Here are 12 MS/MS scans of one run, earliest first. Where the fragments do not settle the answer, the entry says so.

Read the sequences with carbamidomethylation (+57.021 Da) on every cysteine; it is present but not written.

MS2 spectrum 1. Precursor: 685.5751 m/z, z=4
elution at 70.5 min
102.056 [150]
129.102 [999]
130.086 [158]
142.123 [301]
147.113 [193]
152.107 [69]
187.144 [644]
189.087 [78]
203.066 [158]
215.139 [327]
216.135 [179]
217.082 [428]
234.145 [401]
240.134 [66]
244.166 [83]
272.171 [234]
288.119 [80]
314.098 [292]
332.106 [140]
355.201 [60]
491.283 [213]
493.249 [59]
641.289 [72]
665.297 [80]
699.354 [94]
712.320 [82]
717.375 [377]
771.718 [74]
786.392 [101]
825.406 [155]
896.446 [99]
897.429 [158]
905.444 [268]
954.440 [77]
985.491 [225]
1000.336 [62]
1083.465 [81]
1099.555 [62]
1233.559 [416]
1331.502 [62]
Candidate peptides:
  ITDSEASKPKDGQDAIAQS(ph)PEKESK (highly likely)
What each peak is:
- 147.113: y1
- 234.145: y2
- 491.283: y4
- 717.375: y6
- 1083.465: y9
- 954.440: y17 2+
- 215.139: b2
- 129.102: y1-H2O
- 130.086: y1-NH3
- 216.135: y2-H2O
- 786.392: y7-H3PO4
- 985.491: y9-H3PO4
- 493.249: y9-H3PO4 2+
- 905.444: y17-H3PO4 2+
- 187.144: a2
- 189.087: TD-CO internal
- 203.066: DS internal
- 217.082: TD internal
- 288.119: SEA internal
- 314.098: DSE-H2O internal
- 332.106: DSE internal
- 641.289: PKDGQD internal
- 102.056: imm(E)

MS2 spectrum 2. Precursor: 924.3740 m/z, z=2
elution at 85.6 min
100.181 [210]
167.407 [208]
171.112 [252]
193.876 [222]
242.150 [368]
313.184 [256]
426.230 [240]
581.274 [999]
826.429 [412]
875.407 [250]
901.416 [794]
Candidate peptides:
  VAAAAGSGPS(ph)PPGS(ph)PGHDR (more likely than not)
  VAAAAGS(ph)GPSPPGS(ph)PGHDR (less likely)
Positional isomers that this scan does not fully resolve.
What each peak is, assuming the first:
- 581.274: y5
- 171.112: b2
- 242.150: b3
- 313.184: b4
- 901.416: y9-H3PO4

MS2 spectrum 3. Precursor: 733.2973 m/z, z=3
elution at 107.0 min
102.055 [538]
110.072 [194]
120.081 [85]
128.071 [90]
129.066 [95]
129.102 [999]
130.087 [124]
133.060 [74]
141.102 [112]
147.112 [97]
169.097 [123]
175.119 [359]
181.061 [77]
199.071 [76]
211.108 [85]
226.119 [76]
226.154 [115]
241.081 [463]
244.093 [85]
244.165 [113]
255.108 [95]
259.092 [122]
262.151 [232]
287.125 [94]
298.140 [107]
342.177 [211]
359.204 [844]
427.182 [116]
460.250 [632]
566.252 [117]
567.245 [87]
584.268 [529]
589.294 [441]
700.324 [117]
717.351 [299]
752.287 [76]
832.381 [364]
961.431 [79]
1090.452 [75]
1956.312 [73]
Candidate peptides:
  LSEGS(ph)QPAEEEEDQETPSR (more likely than not)
  LS(ph)EGSQPAEEEEDQETPSR (less likely)
Positional isomers that this scan does not fully resolve.
What each peak is, assuming the first:
- 175.119: y1
- 262.151: y2
- 359.204: y3
- 460.250: y4
- 589.294: y5
- 717.351: y6
- 832.381: y7
- 961.431: y8
- 342.177: y3-NH3
- 700.324: y6-NH3
- 584.268: b6-H3PO4
- 141.102: PA-CO internal
- 169.097: PA internal
- 226.119: QP internal
- 241.081: EE-H2O internal
- 244.093: DQ internal
- 259.092: EE internal
- 298.140: PAE internal
- 427.182: PAEE internal
- 102.055: imm(E)

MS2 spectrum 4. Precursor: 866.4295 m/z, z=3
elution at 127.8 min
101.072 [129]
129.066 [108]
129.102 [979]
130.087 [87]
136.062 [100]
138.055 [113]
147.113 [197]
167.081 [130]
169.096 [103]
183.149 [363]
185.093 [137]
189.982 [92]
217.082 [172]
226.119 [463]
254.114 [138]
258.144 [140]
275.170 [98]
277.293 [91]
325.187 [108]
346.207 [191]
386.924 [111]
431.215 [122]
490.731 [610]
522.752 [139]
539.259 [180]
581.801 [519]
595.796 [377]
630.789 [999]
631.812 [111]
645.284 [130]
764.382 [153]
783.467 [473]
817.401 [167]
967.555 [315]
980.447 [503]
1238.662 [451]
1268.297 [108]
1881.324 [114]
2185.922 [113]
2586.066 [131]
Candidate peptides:
  TDSQSVRHS(ph)PIAPSSPSPQVLAQK (about even)
  TDS(ph)QSVRHSPIAPSSPSPQVLAQK (less likely)
  TDSQS(ph)VRHSPIAPSSPSPQVLAQK (less likely)
Positional isomers that this scan does not fully resolve.
What each peak is, assuming the first:
- 147.113: y1
- 275.170: y2
- 346.207: y3
- 783.467: y7
- 967.555: y9
- 1238.662: y12
- 217.082: b2
- 129.102: y1-H2O
- 130.087: y1-NH3
- 258.144: y2-NH3
- 980.447: b9-H3PO4
- 490.731: b9-H3PO4 2+
- 539.259: b10-H3PO4 2+
- 595.796: b11-H3PO4 2+
- 325.187: PQV internal
- 101.072: imm(Q)

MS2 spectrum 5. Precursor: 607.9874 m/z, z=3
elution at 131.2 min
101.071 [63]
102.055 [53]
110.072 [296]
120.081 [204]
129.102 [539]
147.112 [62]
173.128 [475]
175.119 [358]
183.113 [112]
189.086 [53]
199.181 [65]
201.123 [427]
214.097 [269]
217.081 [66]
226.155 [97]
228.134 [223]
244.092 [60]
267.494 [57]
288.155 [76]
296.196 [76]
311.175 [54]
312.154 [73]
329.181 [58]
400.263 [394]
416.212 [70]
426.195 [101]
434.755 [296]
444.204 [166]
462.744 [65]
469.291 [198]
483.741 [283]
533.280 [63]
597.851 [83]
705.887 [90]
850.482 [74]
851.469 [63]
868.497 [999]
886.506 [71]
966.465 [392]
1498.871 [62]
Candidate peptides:
  LSLSEGGLVPSSKS(ph)PKR (highly likely)
What each peak is:
- 175.119: y1
- 400.263: y3
- 966.465: y8
- 483.741: y8 2+
- 533.280: y9 2+
- 201.123: b2
- 469.291: y4-H3PO4
- 868.497: y8-H3PO4
- 434.755: y8-H3PO4 2+
- 597.851: y12-H3PO4 2+
- 705.887: y14-H3PO4 2+
- 183.113: b2-H2O
- 296.196: b3-H2O
- 173.128: a2
- 189.086: SE-CO internal
- 217.081: SE internal
- 226.155: PK internal
- 228.134: GGL internal
- 244.092: EGG internal
- 288.155: SLS internal
- 102.055: imm(E)

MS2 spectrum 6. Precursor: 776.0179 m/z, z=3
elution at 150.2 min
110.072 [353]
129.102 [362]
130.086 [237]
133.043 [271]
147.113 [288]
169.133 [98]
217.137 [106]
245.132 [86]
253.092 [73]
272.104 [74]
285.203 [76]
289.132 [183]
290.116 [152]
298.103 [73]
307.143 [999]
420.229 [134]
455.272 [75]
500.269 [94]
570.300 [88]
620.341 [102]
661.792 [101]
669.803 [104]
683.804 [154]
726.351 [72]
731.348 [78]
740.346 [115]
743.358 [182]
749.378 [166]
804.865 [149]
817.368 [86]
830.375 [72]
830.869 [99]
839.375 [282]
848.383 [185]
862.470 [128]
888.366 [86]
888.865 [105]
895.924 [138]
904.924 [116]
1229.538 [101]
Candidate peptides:
  RKTS(ph)DANETEDHLESLICK (about even)
  RKT(ph)SDANETEDHLESLICK (less likely)
  RKTSDANET(ph)EDHLESLICK (less likely)
Positional isomers that this scan does not fully resolve.
What each peak is, assuming the first:
- 147.113: y1
- 307.143: y2
- 420.229: y3
- 620.341: y5
- 749.378: y6
- 862.470: y7
- 500.269: y8 2+
- 285.203: b2
- 129.102: y1-H2O
- 130.086: y1-NH3
- 289.132: y2-H2O
- 290.116: y2-NH3
- 455.272: b4-H3PO4
- 570.300: b5-H3PO4
- 1229.538: b11-H3PO4
- 683.804: b12-H3PO4 2+
- 740.346: b13-H3PO4 2+
- 804.865: b14-H3PO4 2+
- 848.383: b15-H3PO4 2+
- 888.366: b15-H2O 2+
- 888.865: b15-NH3 2+
- 904.924: b16-H3PO4 2+
- 743.358: precursor-H3PO4 3+
- 253.092: DH internal
- 110.072: imm(H)
- 133.043: imm(C(cam))

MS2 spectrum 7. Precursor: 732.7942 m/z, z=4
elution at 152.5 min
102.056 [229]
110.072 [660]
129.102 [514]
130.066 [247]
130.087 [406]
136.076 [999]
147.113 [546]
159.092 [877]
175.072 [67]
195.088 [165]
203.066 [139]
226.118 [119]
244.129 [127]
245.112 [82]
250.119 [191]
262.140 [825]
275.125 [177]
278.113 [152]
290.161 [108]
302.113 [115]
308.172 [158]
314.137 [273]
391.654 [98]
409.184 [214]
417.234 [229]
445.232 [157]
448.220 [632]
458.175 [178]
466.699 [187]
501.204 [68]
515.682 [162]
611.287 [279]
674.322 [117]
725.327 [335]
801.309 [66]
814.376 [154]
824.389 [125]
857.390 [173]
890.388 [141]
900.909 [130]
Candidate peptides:
  IGHHSTS(ph)DDSSAYRS(ph)VDEVNYWDK (less likely)
  IGHHS(ph)TSDDSSAYRS(ph)VDEVNYWDK (less likely)
  IGHHST(ph)SDDSSAYRS(ph)VDEVNYWDK (less likely)
  IGHHSTS(ph)DDSS(ph)AYRSVDEVNYWDK (less likely)
Positional isomers that this scan does not fully resolve.
What each peak is, assuming the first:
- 147.113: y1
- 262.140: y2
- 448.220: y3
- 611.287: y4
- 725.327: y5
- 824.389: y6
- 308.172: b3
- 445.232: b4
- 458.175: b8 2+
- 515.682: b9 2+
- 129.102: y1-H2O
- 130.087: y1-NH3
- 244.129: y2-H2O
- 245.112: y2-NH3
- 857.390: y14-H3PO4 2+
- 900.909: y15-H3PO4 2+
- 290.161: b3-H2O
- 391.654: b7-H2O 2+
- 409.184: b8-H3PO4 2+
- 466.699: b9-H3PO4 2+
- 417.234: a4
- 175.072: SS internal
- 195.088: GH internal
- 203.066: DS internal
- 250.119: NY-CO internal
- 275.125: HH internal
- 278.113: NY internal
- 302.113: WD internal
- 102.056: imm(E)
- 110.072: imm(H)
- 136.076: imm(Y)
- 159.092: imm(W)

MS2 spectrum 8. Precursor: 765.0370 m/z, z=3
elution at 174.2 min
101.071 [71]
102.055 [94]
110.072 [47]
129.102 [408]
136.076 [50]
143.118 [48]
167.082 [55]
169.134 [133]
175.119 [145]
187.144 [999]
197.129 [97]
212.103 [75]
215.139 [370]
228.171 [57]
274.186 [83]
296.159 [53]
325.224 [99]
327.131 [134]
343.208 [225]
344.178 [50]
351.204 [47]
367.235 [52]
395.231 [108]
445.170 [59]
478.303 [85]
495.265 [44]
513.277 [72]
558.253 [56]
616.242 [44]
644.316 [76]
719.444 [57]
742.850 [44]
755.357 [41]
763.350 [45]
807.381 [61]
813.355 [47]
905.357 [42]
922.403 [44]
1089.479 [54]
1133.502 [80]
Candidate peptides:
  TLEPVKPPTVPNDYMTS(ph)PAR (highly likely)
  TLEPVKPPTVPNDYMT(ph)SPAR (less likely)
Positional isomers that this scan does not fully resolve.
What each peak is, assuming the first:
- 175.119: y1
- 343.208: y3
- 905.357: y7
- 616.242: y10 2+
- 813.355: y14 2+
- 215.139: b2
- 344.178: b3
- 513.277: y5-H3PO4
- 644.316: y6-H3PO4
- 807.381: y7-H3PO4
- 922.403: y8-H3PO4
- 1133.502: y10-H3PO4
- 197.129: b2-H2O
- 187.144: a2
- 212.103: PN internal
- 228.171: VK internal
- 296.159: PPT internal
- 325.224: PVK internal
- 327.131: PND internal
- 395.231: PPTV internal
- 102.055: imm(E)
- 136.076: imm(Y)

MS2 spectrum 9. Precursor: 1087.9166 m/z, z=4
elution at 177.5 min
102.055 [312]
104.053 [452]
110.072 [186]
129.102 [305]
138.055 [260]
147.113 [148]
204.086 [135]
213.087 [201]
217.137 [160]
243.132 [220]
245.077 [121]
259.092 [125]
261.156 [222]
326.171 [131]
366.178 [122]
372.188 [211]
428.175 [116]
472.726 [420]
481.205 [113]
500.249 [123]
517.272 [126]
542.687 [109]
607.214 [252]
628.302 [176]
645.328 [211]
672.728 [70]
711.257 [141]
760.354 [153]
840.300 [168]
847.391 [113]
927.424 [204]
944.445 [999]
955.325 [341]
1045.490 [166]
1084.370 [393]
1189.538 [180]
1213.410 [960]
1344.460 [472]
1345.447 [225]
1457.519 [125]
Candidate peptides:
  DLHDDDEDEEMLETADGES(ph)MNTEESNQGSTPSDQQQNK (less likely)
  DLHDDDEDEEMLETADGESMNTEES(ph)NQGSTPSDQQQNK (less likely)
  DLHDDDEDEEMLET(ph)ADGESMNTEESNQGSTPSDQQQNK (less likely)
  DLHDDDEDEEMLETADGESMNT(ph)EESNQGSTPSDQQQNK (less likely)
Positional isomers that this scan does not fully resolve.
What each peak is, assuming the first:
- 147.113: y1
- 261.156: y2
- 517.272: y4
- 645.328: y5
- 760.354: y6
- 847.391: y7
- 944.445: y8
- 472.726: y8 2+
- 1045.490: y9
- 1189.538: y11
- 366.178: b3
- 481.205: b4
- 711.257: b6
- 840.300: b7
- 955.325: b8
- 1084.370: b9
- 542.687: b9 2+
- 1213.410: b10
- 607.214: b10 2+
- 1344.460: b11
- 672.728: b11 2+
- 1457.519: b12
- 129.102: y1-H2O
- 372.188: y3-NH3
- 500.249: y4-NH3
- 628.302: y5-NH3
- 927.424: y8-NH3
- 243.132: LE internal
- 245.077: DE internal
- 259.092: EE internal
- 428.175: PSDQ internal
- 102.055: imm(E)
- 104.053: imm(M)
- 110.072: imm(H)

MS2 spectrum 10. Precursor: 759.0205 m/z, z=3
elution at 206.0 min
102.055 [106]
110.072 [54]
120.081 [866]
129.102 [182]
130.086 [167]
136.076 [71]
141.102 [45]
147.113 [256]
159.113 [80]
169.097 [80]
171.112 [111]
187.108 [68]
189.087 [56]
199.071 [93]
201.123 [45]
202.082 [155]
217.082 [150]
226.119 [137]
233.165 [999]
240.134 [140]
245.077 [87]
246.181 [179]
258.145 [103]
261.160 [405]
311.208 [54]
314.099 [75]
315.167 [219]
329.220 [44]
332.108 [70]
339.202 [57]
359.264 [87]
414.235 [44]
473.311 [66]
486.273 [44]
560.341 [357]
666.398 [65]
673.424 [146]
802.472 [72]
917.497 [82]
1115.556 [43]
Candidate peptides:
  FIIGSVSEDNS(ph)EDEISNLVK (more likely than not)
  FIIGS(ph)VSEDNSEDEISNLVK (less likely)
  FIIGSVS(ph)EDNSEDEISNLVK (less likely)
Positional isomers that this scan does not fully resolve.
What each peak is, assuming the first:
- 147.113: y1
- 246.181: y2
- 359.264: y3
- 473.311: y4
- 560.341: y5
- 673.424: y6
- 802.472: y7
- 917.497: y8
- 261.160: b2
- 129.102: y1-H2O
- 130.086: y1-NH3
- 1115.556: y10-H3PO4
- 233.165: a2
- 159.113: SV-CO internal
- 169.097: SV-H2O internal
- 171.112: IG internal
- 187.108: SV internal
- 189.087: SE-CO internal
- 199.071: SE-H2O internal
- 201.123: IS internal
- 202.082: SN internal
- 217.082: SE internal
- 240.134: IGS-H2O internal
- 245.077: ED internal
- 258.145: IGS internal
- 314.099: SED-H2O internal
- 315.167: ISN internal
- 332.108: SED internal
- 414.235: SNLV internal
- 102.055: imm(E)
- 120.081: imm(F)

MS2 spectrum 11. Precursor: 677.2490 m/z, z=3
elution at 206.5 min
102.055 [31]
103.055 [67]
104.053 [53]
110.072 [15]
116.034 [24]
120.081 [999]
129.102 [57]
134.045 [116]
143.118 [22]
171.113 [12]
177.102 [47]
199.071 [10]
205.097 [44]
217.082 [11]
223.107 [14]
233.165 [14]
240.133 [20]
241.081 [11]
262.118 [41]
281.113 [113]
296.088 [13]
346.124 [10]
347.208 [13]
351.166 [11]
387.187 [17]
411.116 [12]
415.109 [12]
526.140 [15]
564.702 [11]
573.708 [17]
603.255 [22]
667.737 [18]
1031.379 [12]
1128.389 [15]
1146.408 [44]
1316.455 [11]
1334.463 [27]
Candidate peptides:
  KEESEES(ph)DDDMGFGLFD (more likely than not)
  KEES(ph)EESDDDMGFGLFD (less likely)
Positional isomers that this scan does not fully resolve.
What each peak is, assuming the first:
- 134.045: y1
- 281.113: y2
- 387.187: b3
- 603.255: b5
- 116.034: y1-H2O
- 240.133: b2-H2O
- 1031.379: b9-H3PO4
- 1146.408: b10-H3PO4
- 573.708: b10-H3PO4 2+
- 1334.463: b12-H3PO4
- 667.737: b12-H3PO4 2+
- 143.118: GL-CO internal
- 171.113: GL internal
- 177.102: GF-CO internal
- 199.071: ES-H2O internal
- 205.097: GF internal
- 217.082: ES internal
- 262.118: GFG internal
- 346.124: EES internal
- 102.055: imm(E)
- 104.053: imm(M)
- 120.081: imm(F)

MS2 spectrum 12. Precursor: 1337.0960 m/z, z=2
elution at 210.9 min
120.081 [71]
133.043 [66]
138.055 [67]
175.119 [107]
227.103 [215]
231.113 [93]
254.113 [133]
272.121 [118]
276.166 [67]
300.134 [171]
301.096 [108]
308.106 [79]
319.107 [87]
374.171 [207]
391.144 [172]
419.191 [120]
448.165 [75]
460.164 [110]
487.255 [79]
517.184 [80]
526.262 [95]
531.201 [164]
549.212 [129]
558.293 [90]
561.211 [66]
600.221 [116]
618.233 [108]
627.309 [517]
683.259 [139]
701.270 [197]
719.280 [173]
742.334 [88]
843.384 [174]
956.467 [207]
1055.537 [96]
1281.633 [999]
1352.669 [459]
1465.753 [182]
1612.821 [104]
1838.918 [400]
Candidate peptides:
  TSTFCGT(ph)PEFLAPEVLTDTSYTR (about even)
  TS(ph)TFCGTPEFLAPEVLTDTSYTR (less likely)
  TST(ph)FCGTPEFLAPEVLTDTSYTR (less likely)
  T(ph)STFCGTPEFLAPEVLTDTSYTR (less likely)
Positional isomers that this scan does not fully resolve.
What each peak is, assuming the first:
- 175.119: y1
- 276.166: y2
- 526.262: y4
- 627.309: y5
- 742.334: y6
- 843.384: y7
- 956.467: y8
- 1055.537: y9
- 1281.633: y11
- 1352.669: y12
- 1465.753: y13
- 1612.821: y14
- 1838.918: y16
- 272.121: b3-H2O
- 419.191: b4-H2O
- 227.103: PE internal
- 308.106: FC internal
- 374.171: PEF internal
- 487.255: PEFL internal
- 558.293: PEFLA internal
- 120.081: imm(F)
- 133.043: imm(C(cam))

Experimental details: Taxonomy: Homo sapiens. Sample conditions: health: multiple myeloma; strain: MM.1S; extract: phosphopeptide enrichment (Fe3+-IMAC). Proteins were digested with trypsin. The instrument in this experiment was Q Exactive Plus; ions were fragmented by HCD.